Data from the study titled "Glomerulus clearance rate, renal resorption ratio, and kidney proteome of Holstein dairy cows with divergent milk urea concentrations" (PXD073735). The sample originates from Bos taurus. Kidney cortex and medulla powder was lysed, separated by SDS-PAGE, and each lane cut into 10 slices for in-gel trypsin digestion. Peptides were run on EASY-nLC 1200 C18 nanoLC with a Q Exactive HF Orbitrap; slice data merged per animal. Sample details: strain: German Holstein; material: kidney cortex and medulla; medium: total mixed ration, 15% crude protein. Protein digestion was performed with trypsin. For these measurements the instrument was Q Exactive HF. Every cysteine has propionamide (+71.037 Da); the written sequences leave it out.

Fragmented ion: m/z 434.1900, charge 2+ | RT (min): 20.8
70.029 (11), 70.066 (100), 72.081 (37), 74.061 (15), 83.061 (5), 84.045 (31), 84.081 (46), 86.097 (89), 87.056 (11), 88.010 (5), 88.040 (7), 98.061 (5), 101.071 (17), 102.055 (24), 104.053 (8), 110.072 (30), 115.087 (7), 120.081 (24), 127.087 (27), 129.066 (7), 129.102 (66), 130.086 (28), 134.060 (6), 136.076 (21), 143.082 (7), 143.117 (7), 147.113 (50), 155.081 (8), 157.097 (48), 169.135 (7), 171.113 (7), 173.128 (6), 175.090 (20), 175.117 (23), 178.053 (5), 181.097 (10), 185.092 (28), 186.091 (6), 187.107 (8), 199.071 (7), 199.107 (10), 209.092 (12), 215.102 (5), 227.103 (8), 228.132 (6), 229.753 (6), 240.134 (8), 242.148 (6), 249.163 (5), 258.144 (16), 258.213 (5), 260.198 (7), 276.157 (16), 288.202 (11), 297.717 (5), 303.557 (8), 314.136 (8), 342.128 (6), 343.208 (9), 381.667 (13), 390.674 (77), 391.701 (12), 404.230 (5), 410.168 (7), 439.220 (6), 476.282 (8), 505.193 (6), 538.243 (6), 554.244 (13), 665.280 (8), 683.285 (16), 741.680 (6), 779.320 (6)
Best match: SPEDYEK (prob. 0.99)
Elemental formula: C37H54N8O16
Mass error: -0.4 ppm
Bonds covered: 6 of 6
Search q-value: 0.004
Termini: one end was not made by the enzyme
Order not fixed by the main ion series: none
Identified fragments: P immonium 70.066, y6^2 390.674, y1-18 129.102, y1 147.113, a2 157.097, K-17 immonium 84.081, E-18 immonium 84.045, b2 185.092, y1-17 130.086, E immonium 102.055, Y immonium 136.076, y5 683.285, y2 276.157, y2-18 258.144, y6-18^2 381.667, y4 554.244, y5-18 665.280, b3 314.136, D immonium 88.040, internal PED 342.128, internal PEDY 505.193, y3 439.220